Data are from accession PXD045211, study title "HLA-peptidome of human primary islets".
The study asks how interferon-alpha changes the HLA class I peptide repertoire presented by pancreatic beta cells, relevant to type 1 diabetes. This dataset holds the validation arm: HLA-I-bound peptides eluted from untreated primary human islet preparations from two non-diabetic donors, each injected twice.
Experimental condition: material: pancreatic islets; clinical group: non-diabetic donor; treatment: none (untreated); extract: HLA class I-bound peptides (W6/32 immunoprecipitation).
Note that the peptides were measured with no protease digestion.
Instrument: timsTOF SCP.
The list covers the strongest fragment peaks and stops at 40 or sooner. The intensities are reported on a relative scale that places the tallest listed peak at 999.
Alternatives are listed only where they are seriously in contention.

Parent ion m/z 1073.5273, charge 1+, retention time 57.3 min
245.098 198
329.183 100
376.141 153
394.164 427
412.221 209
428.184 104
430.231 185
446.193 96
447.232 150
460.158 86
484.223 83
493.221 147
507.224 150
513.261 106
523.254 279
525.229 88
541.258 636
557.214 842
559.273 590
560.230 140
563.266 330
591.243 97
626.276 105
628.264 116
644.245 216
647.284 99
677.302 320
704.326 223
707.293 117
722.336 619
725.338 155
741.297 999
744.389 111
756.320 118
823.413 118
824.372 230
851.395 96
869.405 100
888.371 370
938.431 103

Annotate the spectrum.
329.18 b3 +SQI, 430.23 b4 +T, 559.27 b5 +E, 722.34 b6 +Y, 869.41 b7 +F, 412.22 b4-H2O, 541.26 b5-H2O, 704.33 b6-H2O, 851.40 b7-H2O, 938.43 b8-H2O, 394.16 int. TEY

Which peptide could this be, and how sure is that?
  SQITEYFSV	99%

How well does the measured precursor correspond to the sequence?
The error is +11.5 ppm, given a calculated m/z of 1073.5150.